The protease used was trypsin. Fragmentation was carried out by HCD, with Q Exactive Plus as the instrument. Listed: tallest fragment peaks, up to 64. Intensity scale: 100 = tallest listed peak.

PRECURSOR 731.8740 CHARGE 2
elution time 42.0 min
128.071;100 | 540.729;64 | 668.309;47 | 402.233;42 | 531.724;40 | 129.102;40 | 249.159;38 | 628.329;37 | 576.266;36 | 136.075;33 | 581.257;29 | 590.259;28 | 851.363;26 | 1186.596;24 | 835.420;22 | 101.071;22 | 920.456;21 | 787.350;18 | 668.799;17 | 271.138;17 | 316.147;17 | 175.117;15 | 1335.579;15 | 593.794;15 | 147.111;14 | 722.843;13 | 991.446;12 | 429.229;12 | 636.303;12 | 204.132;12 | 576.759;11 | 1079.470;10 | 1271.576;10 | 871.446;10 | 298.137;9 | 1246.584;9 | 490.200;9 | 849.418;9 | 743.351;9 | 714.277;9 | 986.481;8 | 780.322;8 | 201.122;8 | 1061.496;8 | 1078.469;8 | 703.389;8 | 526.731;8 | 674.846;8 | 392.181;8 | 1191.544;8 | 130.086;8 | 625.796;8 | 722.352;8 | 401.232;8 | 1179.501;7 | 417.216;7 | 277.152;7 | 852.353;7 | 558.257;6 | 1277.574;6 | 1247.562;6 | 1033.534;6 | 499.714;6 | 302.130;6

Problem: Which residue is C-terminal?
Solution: K (lysine).

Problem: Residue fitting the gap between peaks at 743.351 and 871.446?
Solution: That is a gap of 128.095, so it matches lysine (K) (residue mass 128.095).

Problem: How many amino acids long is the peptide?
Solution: The peptide has 13 residues.

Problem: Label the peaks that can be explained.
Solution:
- 147.111: y1
- 204.132: y2
- 402.233: y4
- 628.329: y6
- 743.351: y7
- 871.446: y8
- 1186.596: y11
- 593.794: y11^2
- 277.152: b2
- 392.181: b3
- 835.420: b7
- 1061.496: b9
- 129.102: y1-H2O
- 130.086: y1-NH3
- 249.159: a2
- 298.137: int IDS-H2O
- 316.147: int IDS
- 429.229: int IDSL
- 136.075: imm. Y

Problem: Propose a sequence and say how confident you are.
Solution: YIDSLKDPEPTGK
How sure: firm
Could also be: -

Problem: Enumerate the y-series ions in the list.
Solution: y1, y2, y4, y6, y7, y8 and y11.